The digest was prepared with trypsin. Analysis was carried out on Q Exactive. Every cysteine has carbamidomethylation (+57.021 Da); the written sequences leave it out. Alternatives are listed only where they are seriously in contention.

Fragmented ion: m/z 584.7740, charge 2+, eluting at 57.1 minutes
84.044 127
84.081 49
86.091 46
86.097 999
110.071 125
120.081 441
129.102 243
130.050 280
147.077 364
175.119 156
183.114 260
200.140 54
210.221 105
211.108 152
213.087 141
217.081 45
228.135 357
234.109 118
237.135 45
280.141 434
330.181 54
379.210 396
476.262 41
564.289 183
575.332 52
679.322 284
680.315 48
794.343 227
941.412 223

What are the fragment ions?
86.10 Imm-L/I, 120.08 Imm-F, 175.12 y1, 200.14 a2, 211.11 b2-NH3, 228.14 b2, 379.21 y3, 564.29 y5, 679.32 y6, 794.34 y7, 941.41 y8

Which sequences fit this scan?
LNFDDNAGFR
Reliability: 0.99